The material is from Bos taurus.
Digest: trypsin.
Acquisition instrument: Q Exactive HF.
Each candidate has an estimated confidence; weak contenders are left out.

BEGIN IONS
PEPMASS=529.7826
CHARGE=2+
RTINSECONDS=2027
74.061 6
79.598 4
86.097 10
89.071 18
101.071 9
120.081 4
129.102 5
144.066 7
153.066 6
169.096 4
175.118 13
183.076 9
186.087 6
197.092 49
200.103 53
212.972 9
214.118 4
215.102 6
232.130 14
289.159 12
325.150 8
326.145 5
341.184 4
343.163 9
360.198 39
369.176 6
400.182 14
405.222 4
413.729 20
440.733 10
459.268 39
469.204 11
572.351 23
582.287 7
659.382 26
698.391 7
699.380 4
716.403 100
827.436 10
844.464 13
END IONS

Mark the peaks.
175.118 (y1); 289.159 (y2); 360.198 (y3); 459.268 (y4); 572.351 (y5); 659.382 (y6); 716.403 (y7); 844.464 (y8); 144.066 (b1); 215.102 (b2); 343.163 (b3); 400.182 (b4); 698.391 (y7-H2O); 827.436 (y8-NH3); 413.729 (y8-H2O++); 197.092 (b2-H2O); 325.150 (b3-H2O); 469.204 (b5-H2O); 582.287 (b6-H2O); 186.087 (QG internal); 200.103 (AQ internal); 74.061 (Imm-T); 86.097 (Imm-L/I); 101.071 (Imm-Q)

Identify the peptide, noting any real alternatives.
(ac)-TAQGSLVANR
Probability: 99%

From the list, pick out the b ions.
b1, b2, b3 and b4.